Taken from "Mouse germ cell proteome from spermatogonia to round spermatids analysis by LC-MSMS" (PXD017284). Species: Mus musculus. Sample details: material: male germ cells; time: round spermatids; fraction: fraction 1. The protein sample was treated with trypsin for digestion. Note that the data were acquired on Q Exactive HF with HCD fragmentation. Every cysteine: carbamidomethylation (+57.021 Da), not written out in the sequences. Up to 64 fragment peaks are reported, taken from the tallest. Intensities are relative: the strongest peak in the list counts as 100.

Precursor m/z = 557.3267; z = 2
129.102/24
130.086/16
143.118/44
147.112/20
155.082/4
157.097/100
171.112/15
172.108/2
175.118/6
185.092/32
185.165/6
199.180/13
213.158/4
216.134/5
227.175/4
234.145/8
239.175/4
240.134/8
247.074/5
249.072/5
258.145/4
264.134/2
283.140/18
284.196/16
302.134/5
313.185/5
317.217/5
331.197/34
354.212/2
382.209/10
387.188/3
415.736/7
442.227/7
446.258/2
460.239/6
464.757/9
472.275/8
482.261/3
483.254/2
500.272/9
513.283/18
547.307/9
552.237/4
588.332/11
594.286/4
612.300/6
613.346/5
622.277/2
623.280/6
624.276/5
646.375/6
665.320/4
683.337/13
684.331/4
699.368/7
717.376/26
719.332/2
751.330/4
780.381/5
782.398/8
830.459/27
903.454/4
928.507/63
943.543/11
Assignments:
- 143.12: a2
- 331.20: y3
- 830.46: y7
- 717.38: y6
- 129.10: y1-H2O
- 147.11: y1
- 130.09: y1-NH3
- 284.20: b3
- 171.11: b2
- 588.33: y5
- 943.54: y8
- 500.27: internal IEKE
- 234.15: y2
- 472.28: y8^2
- 415.74: y7^2
- 442.23: y4-H2O
- 699.37: y6-H2O
- 460.24: y4
- 313.19: y3-H2O
- 216.13: y2-H2O
- 387.19: internal EKE
Candidate sequences:
1. GIIIEKEPSK (0.99)
Molecular formula: C50H88N12O16
Calculated mass: 1112.6441 Da
Mass error: -4.7 ppm
Intensity explained: 42%
From protein: Tudor domain-containing protein 6 (Tdrd6, P61407)